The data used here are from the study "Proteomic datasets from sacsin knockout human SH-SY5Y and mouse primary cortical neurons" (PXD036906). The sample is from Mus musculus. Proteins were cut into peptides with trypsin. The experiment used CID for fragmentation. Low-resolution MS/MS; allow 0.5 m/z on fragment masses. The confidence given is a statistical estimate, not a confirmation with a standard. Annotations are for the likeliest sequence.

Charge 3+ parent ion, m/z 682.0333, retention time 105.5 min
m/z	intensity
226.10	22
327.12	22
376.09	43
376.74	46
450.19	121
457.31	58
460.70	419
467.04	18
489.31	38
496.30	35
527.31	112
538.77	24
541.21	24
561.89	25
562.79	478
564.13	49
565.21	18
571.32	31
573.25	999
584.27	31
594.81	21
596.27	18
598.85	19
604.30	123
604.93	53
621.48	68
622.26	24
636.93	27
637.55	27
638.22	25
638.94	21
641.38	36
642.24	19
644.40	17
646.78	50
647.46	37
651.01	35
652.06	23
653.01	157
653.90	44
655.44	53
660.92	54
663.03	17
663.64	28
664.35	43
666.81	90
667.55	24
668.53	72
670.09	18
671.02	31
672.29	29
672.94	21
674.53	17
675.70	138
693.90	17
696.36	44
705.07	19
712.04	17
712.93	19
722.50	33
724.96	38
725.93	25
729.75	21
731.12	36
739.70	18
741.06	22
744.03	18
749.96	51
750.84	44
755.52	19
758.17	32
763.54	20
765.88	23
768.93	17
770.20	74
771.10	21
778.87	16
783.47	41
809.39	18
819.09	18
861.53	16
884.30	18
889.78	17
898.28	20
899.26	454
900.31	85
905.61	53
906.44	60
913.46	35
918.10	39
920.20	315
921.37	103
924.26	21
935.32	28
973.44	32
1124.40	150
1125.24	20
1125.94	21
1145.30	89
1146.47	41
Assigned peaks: 573.25 = y11²⁺, 562.79 = b9²⁺, 899.26 = b6, 460.70 = y8²⁺, 920.20 = y8, 653.01 = y5, 1124.40 = b9, 450.19 = b6²⁺, 527.31 = b8²⁺, 921.37 = y8 iso1, 1145.30 = y11, 900.31 = b6 iso1, 770.20 = b5, 653.90 = y5 iso1, 1146.47 = y11 iso1, 584.27 = b3, 637.55 = y12²⁺, 771.10 = b5 iso1, 1125.24 = b9 iso1
Proposed peptides: {"(tmt)-QLLSVEPGAPGLGNC(cam)FR": 0.99}
Mods: a TMT 6/10/11-plex tag on the N-terminus and carbamidomethylation on C15
Calculated monoisotopic mass: 2043.0774 Da
Share of listed intensity explained: 58%
Cleavages seen: 6 of 16
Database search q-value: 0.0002
Source protein: Beta-1,4 N-acetylgalactosaminyltransferase 1 (B4galnt1, Q09200)
Location: 398-414
Measured neutral mass: 2043.078 Da